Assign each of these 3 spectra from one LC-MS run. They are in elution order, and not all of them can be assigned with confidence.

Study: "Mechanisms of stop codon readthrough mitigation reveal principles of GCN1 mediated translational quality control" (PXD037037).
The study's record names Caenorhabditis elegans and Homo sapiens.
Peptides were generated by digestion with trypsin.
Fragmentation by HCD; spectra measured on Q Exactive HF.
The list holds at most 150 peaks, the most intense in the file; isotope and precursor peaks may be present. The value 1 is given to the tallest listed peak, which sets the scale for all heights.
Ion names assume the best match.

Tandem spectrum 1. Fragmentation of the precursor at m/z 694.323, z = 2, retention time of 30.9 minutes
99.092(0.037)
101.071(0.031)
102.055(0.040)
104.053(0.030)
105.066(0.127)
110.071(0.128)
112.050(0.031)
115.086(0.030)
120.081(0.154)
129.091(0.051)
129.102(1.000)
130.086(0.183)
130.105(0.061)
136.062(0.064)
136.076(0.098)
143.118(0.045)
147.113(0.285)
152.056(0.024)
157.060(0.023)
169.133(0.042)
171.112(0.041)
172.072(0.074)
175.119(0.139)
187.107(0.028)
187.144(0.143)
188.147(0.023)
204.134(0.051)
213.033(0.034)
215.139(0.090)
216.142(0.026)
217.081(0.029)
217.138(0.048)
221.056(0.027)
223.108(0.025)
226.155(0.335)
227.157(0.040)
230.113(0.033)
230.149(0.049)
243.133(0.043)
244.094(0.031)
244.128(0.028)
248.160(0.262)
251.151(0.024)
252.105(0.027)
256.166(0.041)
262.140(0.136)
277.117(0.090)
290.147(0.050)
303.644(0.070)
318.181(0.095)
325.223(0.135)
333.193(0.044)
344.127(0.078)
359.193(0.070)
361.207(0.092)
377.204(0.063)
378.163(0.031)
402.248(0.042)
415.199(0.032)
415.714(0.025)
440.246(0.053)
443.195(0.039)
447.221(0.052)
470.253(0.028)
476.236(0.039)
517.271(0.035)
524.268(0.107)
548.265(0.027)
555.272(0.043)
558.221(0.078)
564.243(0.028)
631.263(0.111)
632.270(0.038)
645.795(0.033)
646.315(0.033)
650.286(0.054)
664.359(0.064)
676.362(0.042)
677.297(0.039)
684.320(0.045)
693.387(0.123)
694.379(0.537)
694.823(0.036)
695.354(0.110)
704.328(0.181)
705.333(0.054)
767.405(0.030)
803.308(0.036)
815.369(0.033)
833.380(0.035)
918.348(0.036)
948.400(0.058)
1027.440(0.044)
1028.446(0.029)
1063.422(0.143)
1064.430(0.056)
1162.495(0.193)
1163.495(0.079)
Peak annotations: 147.113 [y1] | 262.140 [y2] | 361.207 [y3] | 476.236 [y4] | 704.328 [y6] | 833.380 [y7] | 948.400 [y8] | 1063.422 [y9] | 1162.495 [y10] | 645.795 [y11++] | 226.155 [b2] | 325.223 [b3] | 440.246 [b4] | 555.272 [b5] | 684.320 [b6] | 1027.440 [b9] | 129.102 [y1-H2O] | 130.086 [y1-NH3] | 244.128 [y2-H2O] | 815.369 [y7-H2O] | 344.127 [int(PMD)] | 443.195 [int(PMDV)] | 558.221 [int(PMDVD)] | 102.055 [Imm-E] | 104.053 [Imm-M] | 130.105 [y1-H2O 13C] | 227.157 [b2 13C] | 705.333 [y6 13C] | 1028.446 [b9 13C] | 1064.430 [y9 13C] | 1163.495 [y10 13C]
Match: PKVDDEPMDVDK (high)
Intensity explained: 46% | Protein's organism: Homo sapiens | Residues whose order the peaks leave open: P7-M8

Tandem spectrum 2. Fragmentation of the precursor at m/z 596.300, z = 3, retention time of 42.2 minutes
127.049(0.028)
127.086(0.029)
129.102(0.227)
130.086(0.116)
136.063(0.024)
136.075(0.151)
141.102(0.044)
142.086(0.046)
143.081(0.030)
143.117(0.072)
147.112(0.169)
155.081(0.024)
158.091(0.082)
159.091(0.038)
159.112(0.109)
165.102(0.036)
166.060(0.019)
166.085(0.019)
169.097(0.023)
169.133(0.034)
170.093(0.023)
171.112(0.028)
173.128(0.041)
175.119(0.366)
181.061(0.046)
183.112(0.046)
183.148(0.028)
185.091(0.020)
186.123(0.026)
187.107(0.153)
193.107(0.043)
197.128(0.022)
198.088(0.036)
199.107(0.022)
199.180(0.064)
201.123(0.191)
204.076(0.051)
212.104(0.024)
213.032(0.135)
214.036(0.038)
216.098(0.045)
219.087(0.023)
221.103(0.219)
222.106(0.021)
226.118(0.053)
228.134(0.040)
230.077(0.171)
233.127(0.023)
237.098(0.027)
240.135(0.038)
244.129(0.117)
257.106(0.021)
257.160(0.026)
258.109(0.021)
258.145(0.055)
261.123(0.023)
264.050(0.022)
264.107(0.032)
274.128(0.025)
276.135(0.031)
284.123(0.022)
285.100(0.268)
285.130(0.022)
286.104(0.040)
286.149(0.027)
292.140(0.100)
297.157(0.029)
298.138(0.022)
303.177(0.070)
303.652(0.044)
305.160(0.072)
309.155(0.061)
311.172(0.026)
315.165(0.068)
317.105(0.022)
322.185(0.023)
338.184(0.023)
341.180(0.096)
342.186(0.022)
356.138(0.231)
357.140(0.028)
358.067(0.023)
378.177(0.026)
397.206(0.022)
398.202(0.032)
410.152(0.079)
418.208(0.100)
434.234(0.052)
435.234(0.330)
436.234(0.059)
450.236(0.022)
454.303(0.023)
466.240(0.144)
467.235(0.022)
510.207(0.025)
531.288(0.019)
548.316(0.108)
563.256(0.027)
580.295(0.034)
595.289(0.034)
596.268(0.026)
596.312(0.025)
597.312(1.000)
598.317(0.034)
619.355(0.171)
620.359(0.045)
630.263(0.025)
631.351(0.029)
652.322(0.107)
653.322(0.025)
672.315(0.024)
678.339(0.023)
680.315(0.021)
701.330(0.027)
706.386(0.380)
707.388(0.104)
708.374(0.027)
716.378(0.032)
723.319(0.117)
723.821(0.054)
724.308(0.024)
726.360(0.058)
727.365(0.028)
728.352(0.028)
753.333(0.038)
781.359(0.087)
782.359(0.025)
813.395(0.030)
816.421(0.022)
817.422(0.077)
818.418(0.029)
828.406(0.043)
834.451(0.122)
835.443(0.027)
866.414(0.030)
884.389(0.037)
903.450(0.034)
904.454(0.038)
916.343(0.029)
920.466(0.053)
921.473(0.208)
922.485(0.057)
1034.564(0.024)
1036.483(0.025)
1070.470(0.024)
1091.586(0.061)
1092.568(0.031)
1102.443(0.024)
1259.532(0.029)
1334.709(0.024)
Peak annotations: 175.119 [y1] | 338.184 [y2] | 435.234 [y3] | 548.316 [y4] | 619.355 [y5] | 706.386 [y6] | 834.451 [y7] | 921.473 [y8] | 1034.564 [y9] | 1091.586 [y10] | 1334.709 [y12] | 716.378 [y13++] | 285.100 [b2] | 356.138 [b3] | 510.207 [b5] | 753.333 [b7] | 866.414 [b8] | 158.091 [y1-NH3] | 418.208 [y3-NH3] | 531.288 [y4-NH3] | 816.421 [y7-H2O] | 817.422 [y7-NH3] | 903.450 [y8-H2O] | 904.454 [y8-NH3] | 221.103 [b2-CH4SO] | 292.140 [b3-CH4SO] | 257.106 [a2] | 226.118 [int(APG)] | 240.135 [int(GLS-H2O)] | 258.145 [int(GLS)] | 341.180 [int(PGK(+58.01))] | 398.202 [int(PGK(+58.01)G)] | 598.317 [int(PGK(+58.01)GLS)] | 136.075 [Imm-Y] | 222.106 [b2-CH4SO 13C] | 286.104 [b2 13C] | 342.186 [int(PGK(+58.01)) 13C] | 357.140 [b3 13C] | 436.234 [y3 13C] | 620.359 [y5 13C] | 707.388 [y6 13C] | 818.418 [y7-NH3 13C]
Match: M(+15.99)HAPGK(+58.01)GLSQSALPYR (medium)

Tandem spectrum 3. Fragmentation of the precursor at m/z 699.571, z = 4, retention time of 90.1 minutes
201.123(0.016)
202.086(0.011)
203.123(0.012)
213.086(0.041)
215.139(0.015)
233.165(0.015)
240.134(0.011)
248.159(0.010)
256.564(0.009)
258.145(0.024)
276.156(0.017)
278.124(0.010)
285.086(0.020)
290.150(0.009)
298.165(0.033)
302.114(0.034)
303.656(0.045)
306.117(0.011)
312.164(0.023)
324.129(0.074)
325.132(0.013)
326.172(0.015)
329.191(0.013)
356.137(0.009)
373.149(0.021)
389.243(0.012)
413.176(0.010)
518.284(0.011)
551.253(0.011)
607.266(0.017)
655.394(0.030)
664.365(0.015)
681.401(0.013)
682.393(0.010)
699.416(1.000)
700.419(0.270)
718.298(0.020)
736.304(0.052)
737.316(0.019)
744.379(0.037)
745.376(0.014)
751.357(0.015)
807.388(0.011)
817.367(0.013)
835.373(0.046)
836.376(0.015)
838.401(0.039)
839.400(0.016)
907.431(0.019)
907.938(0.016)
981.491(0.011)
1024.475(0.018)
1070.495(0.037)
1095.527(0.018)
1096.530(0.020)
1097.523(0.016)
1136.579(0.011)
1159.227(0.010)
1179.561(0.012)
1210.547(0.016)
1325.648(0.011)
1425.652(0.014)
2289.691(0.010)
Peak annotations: 276.156 [y2] | 389.243 [y3] | 518.284 [y4] | 744.379 [y6] | 1325.648 [y10] | 907.431 [y14++] | 324.129 [b2] | 607.266 [b4] | 736.304 [b5] | 835.373 [b6] | 258.145 [y2-H2O] | 306.117 [b2-H2O] | 718.298 [b5-H2O] | 817.367 [b6-H2O] | 326.172 [int(PDL)] | 325.132 [b2 13C] | 745.376 [y6 13C] | 836.376 [b6 13C] | 907.938 [y14++ 13C]
Match: (+57.02)-EHPWEVM(+15.99)PDLYFYRDPEEIEK (low); EH(+57.02)PWEVM(+15.99)PDLYFYRDPEEIEK (very low)